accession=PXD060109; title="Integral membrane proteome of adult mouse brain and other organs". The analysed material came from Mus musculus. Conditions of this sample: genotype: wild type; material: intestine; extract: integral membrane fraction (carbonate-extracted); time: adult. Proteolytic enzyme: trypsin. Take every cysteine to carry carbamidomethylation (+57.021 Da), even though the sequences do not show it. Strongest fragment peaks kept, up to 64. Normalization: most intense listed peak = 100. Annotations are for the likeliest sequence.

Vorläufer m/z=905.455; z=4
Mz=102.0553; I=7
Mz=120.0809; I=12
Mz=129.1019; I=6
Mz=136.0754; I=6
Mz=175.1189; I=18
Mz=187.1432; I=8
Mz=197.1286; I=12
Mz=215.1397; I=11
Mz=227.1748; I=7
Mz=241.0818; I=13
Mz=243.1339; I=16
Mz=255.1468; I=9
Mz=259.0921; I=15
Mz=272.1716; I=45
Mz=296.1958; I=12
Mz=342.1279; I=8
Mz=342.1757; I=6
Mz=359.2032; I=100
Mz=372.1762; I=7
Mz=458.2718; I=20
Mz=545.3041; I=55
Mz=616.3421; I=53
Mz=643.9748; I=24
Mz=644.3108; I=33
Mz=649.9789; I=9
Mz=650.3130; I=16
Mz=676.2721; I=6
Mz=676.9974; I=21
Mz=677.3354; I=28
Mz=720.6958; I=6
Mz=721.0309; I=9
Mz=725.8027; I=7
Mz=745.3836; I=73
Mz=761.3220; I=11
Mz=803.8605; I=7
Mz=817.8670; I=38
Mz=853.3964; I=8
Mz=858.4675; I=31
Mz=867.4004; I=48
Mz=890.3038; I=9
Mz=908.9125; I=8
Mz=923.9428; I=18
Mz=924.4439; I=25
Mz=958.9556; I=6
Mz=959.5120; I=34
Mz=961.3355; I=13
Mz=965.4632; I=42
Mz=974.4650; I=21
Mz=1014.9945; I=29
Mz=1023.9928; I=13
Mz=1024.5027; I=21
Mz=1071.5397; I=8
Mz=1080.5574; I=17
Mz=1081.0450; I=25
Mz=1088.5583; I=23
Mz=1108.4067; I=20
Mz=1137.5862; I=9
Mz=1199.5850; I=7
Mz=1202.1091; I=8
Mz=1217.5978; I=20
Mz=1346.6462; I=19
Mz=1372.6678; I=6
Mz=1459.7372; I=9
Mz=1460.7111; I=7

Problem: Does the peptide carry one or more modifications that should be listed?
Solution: None to report.

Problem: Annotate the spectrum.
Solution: 102.0553 -> Imm-E | 120.0809 -> Imm-F | 136.0754 -> Imm-Y | 175.1189 -> y1 | 187.1432 -> internal LT-CO | 197.1286 -> internal LT-H2O | 215.1397 -> internal LT | 227.1748 -> internal LL | 241.0818 -> internal EE-H2O | 243.1339 -> internal LE | 255.1468 -> y2-NH3 | 259.0921 -> internal EE | 272.1716 -> y2 | 342.1757 -> y3-NH3 | 359.2032 -> y3 | 372.1762 -> internal LEE | 458.2718 -> y4 | 545.3041 -> y5 | 616.3421 -> y6 | 649.9789 -> b17 3+ | 650.3130 -> b17 3+ isotope | 676.2721 -> b11 2+ | 720.6958 -> b19 3+ | 721.0309 -> b19 3+ isotope | 725.8027 -> b12 2+ | 745.3836 -> y7 | 761.3220 -> b13 2+ | 817.8670 -> b14 2+ | 858.4675 -> y8 | 867.4004 -> b15 2+ | 890.3038 -> b7 | 923.9428 -> b16 2+ | 924.4439 -> b16 2+ isotope | 959.5120 -> y9 | 961.3355 -> b8 | 965.4632 -> b17-H2O 2+ | 974.4650 -> b17 2+ | 1014.9945 -> b18-H2O 2+ | 1023.9928 -> b18 2+ | 1024.5027 -> b18 2+ isotope | 1071.5397 -> y10-NH3 | 1088.5583 -> y10 | 1108.4067 -> b9 | 1199.5850 -> y11-H2O | 1217.5978 -> y11 | 1346.6462 -> y12 | 1372.6678 -> b24-NH3 2+ | 1459.7372 -> y13

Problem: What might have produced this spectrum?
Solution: YCDHENAAFKDVALVLTVLLEEETLEASVSPR [99%]

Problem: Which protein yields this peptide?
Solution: Torsin-1A-interacting protein 2 (Tor1aip2, Q8BYU6), residues 413 to 444.

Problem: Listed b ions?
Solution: b7, b8, b9, b11, b12, b13, b14, b15, b16, b17, b18 and b19.